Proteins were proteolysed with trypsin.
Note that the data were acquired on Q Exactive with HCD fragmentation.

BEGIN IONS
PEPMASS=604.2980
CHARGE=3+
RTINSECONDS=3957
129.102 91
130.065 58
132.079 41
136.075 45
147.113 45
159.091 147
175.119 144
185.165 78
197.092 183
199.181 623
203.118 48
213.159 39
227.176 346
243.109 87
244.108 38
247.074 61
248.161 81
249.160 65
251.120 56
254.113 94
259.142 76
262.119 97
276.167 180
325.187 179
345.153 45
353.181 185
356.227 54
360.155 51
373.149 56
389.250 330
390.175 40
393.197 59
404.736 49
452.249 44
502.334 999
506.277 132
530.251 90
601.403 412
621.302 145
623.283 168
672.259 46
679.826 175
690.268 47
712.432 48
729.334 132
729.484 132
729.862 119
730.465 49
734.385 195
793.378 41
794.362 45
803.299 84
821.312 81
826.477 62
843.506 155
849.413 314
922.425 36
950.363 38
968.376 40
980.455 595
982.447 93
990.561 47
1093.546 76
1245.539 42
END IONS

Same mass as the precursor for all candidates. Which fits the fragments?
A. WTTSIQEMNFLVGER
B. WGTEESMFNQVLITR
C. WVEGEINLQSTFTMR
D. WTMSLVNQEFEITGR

WGTEESMFNQVLITR, choice B. Matched ions (b and y): 1 for A, 12 for B, 1 for C and 2 for D.

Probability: 0.99
Fragment assignments: 159.091 imm W; 175.119 y1+; 244.108 b2+; 259.142 y2-NH3+; 276.167 y2+; 345.153 b3+; 356.227 y6-H2O++; 389.250 y3+; 390.175 FNQ internal; 502.334 y4+; 601.403 y5+; 672.259 b6-H2O+; 690.268 b6+; 712.432 y6-NH3+; 803.299 b7-H2O+; 821.312 b7+; 826.477 y7-NH3+; 843.506 y7+; 950.363 b8-H2O+; 968.376 b8+; 990.561 y8+